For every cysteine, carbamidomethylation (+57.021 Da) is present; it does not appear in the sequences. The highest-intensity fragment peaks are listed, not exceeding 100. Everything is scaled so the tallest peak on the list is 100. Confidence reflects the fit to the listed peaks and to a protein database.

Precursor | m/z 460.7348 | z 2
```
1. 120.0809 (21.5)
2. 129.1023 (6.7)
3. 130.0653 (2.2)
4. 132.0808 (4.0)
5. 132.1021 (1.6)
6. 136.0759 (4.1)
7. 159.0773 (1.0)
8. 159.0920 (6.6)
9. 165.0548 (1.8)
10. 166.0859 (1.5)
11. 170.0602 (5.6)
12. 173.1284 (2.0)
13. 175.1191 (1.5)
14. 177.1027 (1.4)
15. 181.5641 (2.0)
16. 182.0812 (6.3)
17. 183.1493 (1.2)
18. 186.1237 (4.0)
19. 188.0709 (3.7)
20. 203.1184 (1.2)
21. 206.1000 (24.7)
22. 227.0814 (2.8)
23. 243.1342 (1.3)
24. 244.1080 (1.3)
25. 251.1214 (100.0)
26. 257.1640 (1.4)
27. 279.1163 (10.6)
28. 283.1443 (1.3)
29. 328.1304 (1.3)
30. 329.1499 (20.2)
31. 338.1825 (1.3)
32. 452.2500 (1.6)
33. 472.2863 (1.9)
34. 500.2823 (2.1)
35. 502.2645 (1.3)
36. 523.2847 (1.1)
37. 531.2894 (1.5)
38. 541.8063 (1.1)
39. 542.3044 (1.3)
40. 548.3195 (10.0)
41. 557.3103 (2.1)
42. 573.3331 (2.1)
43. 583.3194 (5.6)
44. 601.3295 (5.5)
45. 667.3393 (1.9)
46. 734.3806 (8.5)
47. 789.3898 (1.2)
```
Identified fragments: {"y1": 175.1191, "y2": 338.1825, "y4": 548.3195, "y6": 734.3806, "b2": 244.1080, "y4-NH3": 531.2894, "Y immonium": 136.0759, "W immonium": 159.0920}
ID: WGEPIYR
Conf.: fairly confident, 90%
Modified residues: none | Error: -0.2 ppm | Share of listed intensity explained: 12% | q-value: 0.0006 | From protein: Pyruvate dehydrogenase phosphatase regulatory subunit, mitochondrial (PDPR, Q8NCN5) | Species: Homo sapiens | Termini: one end was not made by the enzyme

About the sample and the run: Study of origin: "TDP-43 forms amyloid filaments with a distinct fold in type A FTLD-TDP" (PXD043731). The analysed material came from Homo sapiens. Enzymatic digestion was performed using chymotrypsin. Instrument: Orbitrap Eclipse, HCD.